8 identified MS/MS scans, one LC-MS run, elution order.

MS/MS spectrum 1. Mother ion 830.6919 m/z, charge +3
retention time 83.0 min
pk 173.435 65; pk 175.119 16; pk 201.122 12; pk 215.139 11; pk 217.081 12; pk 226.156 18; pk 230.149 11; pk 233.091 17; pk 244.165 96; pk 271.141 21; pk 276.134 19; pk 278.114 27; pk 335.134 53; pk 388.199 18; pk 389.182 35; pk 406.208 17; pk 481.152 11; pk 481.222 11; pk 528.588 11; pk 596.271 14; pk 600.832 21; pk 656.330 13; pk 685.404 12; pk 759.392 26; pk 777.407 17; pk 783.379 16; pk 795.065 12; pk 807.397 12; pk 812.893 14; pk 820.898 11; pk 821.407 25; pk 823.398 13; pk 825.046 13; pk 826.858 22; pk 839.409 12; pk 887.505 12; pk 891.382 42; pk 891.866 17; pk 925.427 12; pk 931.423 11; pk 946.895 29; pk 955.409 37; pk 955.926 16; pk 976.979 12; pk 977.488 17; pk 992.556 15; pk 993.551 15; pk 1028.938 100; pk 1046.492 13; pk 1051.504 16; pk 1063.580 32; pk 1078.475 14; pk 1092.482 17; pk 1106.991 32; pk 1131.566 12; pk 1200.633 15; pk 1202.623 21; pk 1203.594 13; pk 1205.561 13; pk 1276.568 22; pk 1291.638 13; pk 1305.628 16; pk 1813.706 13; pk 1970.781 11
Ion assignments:
| m/z | ion |
|---|---|
| 226.156 | y2-H2O |
| 244.165 | y2 |
| 271.141 | internal NGV |
| 278.114 | b2 |
| 335.134 | b3 |
| 759.392 | y7 |
| 826.858 | y14^2 |
| 887.505 | y8 |
| 891.382 | y15^2 |
| 946.895 | y16-NH3^2 |
| 955.409 | y16^2 |
| 955.926 | y16^2 iso1 |
| 1028.938 | y17^2 |
| 1078.475 | y18^2 |
| 1106.991 | y19^2 |
| 1131.566 | y10 |
| 1202.623 | y11 |
Peptide candidates:
1. YNGVFQEC[+58.0055]C[+58.0055]QAEDKGAC[+58.0055]LLPK, probability 0.90
Neutral mass: 2489.054 Da

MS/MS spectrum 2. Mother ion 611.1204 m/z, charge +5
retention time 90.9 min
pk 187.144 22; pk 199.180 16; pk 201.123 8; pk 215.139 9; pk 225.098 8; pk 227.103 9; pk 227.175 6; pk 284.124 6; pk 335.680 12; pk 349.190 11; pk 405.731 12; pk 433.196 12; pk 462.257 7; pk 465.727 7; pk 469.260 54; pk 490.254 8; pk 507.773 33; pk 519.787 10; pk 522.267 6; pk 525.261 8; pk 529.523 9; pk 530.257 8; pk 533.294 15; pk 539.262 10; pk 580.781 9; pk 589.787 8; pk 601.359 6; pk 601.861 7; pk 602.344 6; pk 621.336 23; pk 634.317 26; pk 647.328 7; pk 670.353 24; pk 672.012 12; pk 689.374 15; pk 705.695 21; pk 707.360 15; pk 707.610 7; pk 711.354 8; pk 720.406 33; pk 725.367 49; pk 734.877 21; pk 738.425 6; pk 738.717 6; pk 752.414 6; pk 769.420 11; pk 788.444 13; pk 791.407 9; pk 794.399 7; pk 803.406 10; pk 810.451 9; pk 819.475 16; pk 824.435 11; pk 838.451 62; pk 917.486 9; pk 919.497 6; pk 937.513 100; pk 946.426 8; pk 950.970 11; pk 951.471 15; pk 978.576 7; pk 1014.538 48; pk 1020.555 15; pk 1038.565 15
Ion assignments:
| m/z | ion |
|---|---|
| 187.144 | internal TL-CO |
| 199.180 | a2 |
| 201.123 | internal LS |
| 215.139 | internal TL |
| 225.098 | internal SH |
| 227.175 | b2 |
| 284.124 | internal PAD |
| 335.680 | y6^2 |
| 433.196 | internal ASHH |
| 462.257 | y4 |
| 469.260 | b8^2 |
| 490.254 | y14^3 |
| 519.787 | b9^2 |
| 533.294 | y5 |
| 634.317 | y18^3 |
| 670.353 | y6 |
| 672.012 | b18^3 |
| 705.695 | b19^3 |
| 707.360 | b6-H2O |
| 725.367 | b6 |
| 734.877 | y14^2 |
| 738.717 | y21^3 |
| 769.420 | y7 |
| 794.399 | y15-H2O^2 |
| 803.406 | y15^2 |
| 810.451 | a7 |
| 838.451 | b7 |
| 937.513 | b8 |
| 950.970 | y18^2 |
| 951.471 | y18^2 iso1 |
| 1020.555 | b9-H2O |
| 1038.565 | b9 |
Peptide candidates:
1. LLSHC[+58.0055]LLVTLASHHPADFTPAVHASLDK, probability 0.90
Neutral mass: 3050.566 Da

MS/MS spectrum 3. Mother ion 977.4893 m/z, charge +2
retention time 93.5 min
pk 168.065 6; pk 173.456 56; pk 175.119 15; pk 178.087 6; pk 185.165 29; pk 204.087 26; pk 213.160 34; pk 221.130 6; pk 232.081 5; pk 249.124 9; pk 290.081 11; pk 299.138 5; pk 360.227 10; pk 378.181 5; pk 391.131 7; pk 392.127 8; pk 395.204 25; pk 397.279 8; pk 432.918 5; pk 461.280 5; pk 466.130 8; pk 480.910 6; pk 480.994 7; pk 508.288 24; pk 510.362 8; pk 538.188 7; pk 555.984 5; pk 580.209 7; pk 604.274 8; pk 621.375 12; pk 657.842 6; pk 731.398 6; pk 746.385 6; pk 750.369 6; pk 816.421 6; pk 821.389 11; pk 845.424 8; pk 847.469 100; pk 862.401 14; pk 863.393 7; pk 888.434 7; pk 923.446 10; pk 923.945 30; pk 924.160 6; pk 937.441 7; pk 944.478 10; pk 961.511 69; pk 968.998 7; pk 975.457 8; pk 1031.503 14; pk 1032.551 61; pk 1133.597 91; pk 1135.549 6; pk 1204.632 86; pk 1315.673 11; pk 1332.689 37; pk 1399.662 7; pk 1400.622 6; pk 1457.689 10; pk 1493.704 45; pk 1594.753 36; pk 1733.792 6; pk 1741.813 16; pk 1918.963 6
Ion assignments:
| m/z | ion |
|---|---|
| 175.119 | y1 |
| 185.165 | a2 |
| 213.160 | b2 |
| 221.130 | internal FT-CO |
| 249.124 | internal FT |
| 290.081 | internal C[+58.0055]Q |
| 360.227 | b3 |
| 378.181 | y3-NH3 |
| 391.131 | internal TC[+58.0055]Q |
| 395.204 | y3 |
| 461.280 | b4 |
| 508.288 | y4 |
| 604.274 | b5-H2O |
| 621.375 | y5 |
| 657.842 | y12-H2O^2 |
| 821.389 | b7 |
| 847.469 | y7 |
| 862.401 | y15-H2O^2 |
| 944.478 | y8-NH3 |
| 961.511 | y8 |
| 975.457 | b9-H2O |
| 1032.551 | y9 |
| 1133.597 | y10 |
| 1204.632 | y11 |
| 1315.673 | y12-NH3 |
| 1332.689 | y12 |
| 1493.704 | y13 |
| 1594.753 | y14 |
| 1741.813 | y15 |
Peptide candidates:
1. VIFTC[+58.0055]QATANPEILGYR, probability 0.90
Neutral mass: 1952.964 Da

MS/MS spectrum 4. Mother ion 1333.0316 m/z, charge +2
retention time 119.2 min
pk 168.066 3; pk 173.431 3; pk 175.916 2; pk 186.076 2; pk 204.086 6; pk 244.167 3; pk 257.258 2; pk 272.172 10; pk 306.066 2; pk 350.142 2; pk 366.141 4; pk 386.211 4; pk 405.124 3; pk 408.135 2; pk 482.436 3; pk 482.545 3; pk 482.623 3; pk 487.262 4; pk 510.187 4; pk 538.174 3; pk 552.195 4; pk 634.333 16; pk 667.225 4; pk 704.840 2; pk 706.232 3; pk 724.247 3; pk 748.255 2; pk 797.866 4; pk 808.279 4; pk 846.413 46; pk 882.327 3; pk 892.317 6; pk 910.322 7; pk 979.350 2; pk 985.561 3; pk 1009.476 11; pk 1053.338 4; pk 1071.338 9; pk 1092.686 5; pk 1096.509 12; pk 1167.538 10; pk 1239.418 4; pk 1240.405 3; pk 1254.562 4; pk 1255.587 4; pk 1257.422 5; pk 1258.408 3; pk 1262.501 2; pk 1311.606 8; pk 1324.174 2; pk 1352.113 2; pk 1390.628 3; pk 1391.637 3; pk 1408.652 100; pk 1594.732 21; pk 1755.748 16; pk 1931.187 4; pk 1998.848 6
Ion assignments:
| m/z | ion |
|---|---|
| 272.172 | y2 |
| 386.211 | y3 |
| 405.124 | internal GWC[+58.0055] |
| 408.135 | internal DYE |
| 487.262 | y4 |
| 510.187 | a5 |
| 538.174 | b5 |
| 634.333 | y5 |
| 667.225 | b6 |
| 706.232 | b7-H2O |
| 724.247 | b7 |
| 797.866 | y14^2 |
| 846.413 | y7 |
| 882.327 | a8 |
| 892.317 | b8-H2O |
| 910.322 | b8 |
| 1009.476 | y8 |
| 1053.338 | b9-H2O |
| 1071.338 | b9 |
| 1096.509 | y9 |
| 1167.538 | y10 |
| 1239.418 | b10-H2O |
| 1240.405 | b10-H2O iso1 |
| 1254.562 | y11 |
| 1255.587 | y11 iso1 |
| 1257.422 | b10 |
| 1258.408 | b10 iso1 |
| 1311.606 | y12 |
| 1390.628 | y13-H2O |
| 1391.637 | y13-NH3 |
| 1408.652 | y13 |
| 1594.732 | y14 |
| 1755.748 | y15 |
| 1998.848 | y17 |
Peptide candidates:
1. DGSDYEGWC[+58.0055]WPGSASYPDFTNPR, probability 0.90
Neutral mass: 2664.049 Da

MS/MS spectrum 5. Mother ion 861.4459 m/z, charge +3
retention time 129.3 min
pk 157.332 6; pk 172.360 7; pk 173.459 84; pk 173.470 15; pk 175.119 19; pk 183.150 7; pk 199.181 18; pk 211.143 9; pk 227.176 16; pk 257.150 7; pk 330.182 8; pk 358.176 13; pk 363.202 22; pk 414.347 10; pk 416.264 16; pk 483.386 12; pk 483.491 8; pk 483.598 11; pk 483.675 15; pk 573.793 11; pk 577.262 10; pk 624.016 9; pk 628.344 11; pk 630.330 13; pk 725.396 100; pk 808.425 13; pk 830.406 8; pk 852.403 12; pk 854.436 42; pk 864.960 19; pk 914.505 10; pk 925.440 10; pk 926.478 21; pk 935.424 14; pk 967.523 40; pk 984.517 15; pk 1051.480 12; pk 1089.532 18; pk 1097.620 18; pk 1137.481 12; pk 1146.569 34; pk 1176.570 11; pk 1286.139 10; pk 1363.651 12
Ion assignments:
| m/z | ion |
|---|---|
| 175.119 | y1 |
| 199.181 | internal LL-CO |
| 227.176 | internal LL |
| 257.150 | y5-H2O^2 |
| 363.202 | y7^2 |
| 416.264 | y4 |
| 573.793 | b11^2 |
| 628.344 | y6 |
| 630.330 | b12^2 |
| 725.396 | y7 |
| 808.425 | b15^2 |
| 854.436 | y8 |
| 864.960 | b16^2 |
| 926.478 | b9 |
| 967.523 | y9 |
| 1089.532 | b10 |
| 1146.569 | b11 |
Peptide candidates:
1. HLTFEGGLAYGIDQLLEPPDLGAR, probability 0.90
Modified residues: none; Chemical formula: C117H180N30O36; Neutral mass: 2581.316 Da; Order not fixed by the main ion series: H1-A9, D13-L15, P19-D20, L21-A23

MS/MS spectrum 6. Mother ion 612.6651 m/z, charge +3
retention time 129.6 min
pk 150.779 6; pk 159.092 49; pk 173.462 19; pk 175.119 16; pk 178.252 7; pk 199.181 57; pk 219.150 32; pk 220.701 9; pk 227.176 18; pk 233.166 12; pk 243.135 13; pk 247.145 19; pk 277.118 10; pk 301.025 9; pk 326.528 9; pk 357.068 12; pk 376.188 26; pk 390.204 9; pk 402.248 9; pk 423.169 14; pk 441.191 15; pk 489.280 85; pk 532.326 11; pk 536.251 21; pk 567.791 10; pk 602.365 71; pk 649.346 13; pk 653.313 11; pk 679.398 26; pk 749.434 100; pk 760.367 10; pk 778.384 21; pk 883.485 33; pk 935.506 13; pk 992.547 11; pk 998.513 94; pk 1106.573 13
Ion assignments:
| m/z | ion |
|---|---|
| 159.092 | imm. W |
| 175.119 | y1 |
| 199.181 | internal LI-CO |
| 219.150 | a2 |
| 227.176 | internal LI |
| 243.135 | internal EL |
| 247.145 | b2 |
| 277.118 | internal FE |
| 376.188 | b3 |
| 390.204 | internal FEL |
| 402.248 | y3 |
| 489.280 | b4 |
| 602.365 | b5 |
| 749.434 | y6 |
| 883.485 | b8-H2O |
| 935.506 | y7 |
| 992.547 | y8 |
| 1106.573 | y9 |
Peptide candidates:
1. VFELIQNGWFLSQVR, probability 0.99
Modified residues: none; Chemical formula: C87H130N22O22; Neutral mass: 1834.973 Da; Order not fixed by the main ion series: V1-F2, F10-S12, Q13-V14

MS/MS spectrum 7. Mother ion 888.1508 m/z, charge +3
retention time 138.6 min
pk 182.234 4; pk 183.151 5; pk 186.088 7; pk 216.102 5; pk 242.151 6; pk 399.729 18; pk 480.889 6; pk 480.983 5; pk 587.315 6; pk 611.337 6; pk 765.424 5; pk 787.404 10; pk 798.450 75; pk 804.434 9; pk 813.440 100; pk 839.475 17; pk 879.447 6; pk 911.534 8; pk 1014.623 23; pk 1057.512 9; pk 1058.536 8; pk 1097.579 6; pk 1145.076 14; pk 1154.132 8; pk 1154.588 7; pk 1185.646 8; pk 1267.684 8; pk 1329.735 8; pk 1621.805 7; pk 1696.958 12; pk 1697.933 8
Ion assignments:
| m/z | ion |
|---|---|
| 186.088 | b2 |
| 399.729 | y7^2 |
| 798.450 | y7 |
| 911.534 | y8 |
| 1097.579 | y19^2 |
| 1154.132 | y20^2 |
| 1185.646 | y10 |
| 1267.684 | y23^2 |
| 1621.805 | b15-NH3 |
Peptide candidates:
1. QGGLLVNFHPSILTC[+58.0055]LLPQLTSPR, probability 0.90
Neutral mass: 2661.431 Da

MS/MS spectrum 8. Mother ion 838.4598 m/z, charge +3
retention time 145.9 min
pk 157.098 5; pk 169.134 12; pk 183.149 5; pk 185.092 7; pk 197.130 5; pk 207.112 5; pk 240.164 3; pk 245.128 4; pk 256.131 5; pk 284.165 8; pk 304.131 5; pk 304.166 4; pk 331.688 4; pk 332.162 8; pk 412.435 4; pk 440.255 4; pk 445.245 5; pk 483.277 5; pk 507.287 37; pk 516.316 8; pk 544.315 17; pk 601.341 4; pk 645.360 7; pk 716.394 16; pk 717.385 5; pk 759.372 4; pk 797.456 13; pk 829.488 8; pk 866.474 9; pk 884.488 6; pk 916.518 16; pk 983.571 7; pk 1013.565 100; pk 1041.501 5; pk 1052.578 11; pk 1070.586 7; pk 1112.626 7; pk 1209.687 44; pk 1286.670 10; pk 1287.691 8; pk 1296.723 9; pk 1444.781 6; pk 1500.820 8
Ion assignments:
| m/z | ion |
|---|---|
| 157.098 | a2 |
| 169.134 | internal PV-CO |
| 185.092 | b2 |
| 197.130 | internal PV |
| 245.128 | internal PF |
| 284.165 | internal PVS |
| 304.166 | y2 |
| 332.162 | b3 |
| 445.245 | b4 |
| 507.287 | y9^2 |
| 516.316 | y4 |
| 544.315 | b5 |
| 601.341 | b6 |
| 645.360 | y5 |
| 716.394 | y6 |
| 717.385 | y6 iso1 |
| 797.456 | b8 |
| 829.488 | y7 |
| 866.474 | b9-H2O |
| 884.488 | b9 |
| 916.518 | y8 |
| 983.571 | b10 |
| 1013.565 | y9 |
| 1052.578 | b11-H2O |
| 1070.586 | b11 |
| 1112.626 | y10 |
| 1209.687 | y11 |
| 1286.670 | b13-H2O |
| 1287.691 | b13-H2O iso1 |
| 1296.723 | y12 |
| 1500.820 | b15 |
Peptide candidates:
1. SPFLVGPVSVSFSPVPSLAEIVER, probability 0.99
Modified residues: none; Chemical formula: C117H185N27O34; Neutral mass: 2512.358 Da; Order not fixed by the main ion series: S1-P2, P7-V8, I21-V22, E23-R24

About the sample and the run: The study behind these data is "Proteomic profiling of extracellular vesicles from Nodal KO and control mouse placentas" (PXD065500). The sample material stems from Mus musculus. The sample: material: placental extracellular vesicles; time: embryonic day 10.5; extract: size exclusion chromatography EVs, gel band. The proteins underwent trypsin digestion. Acquisition instrument: Orbitrap Fusion.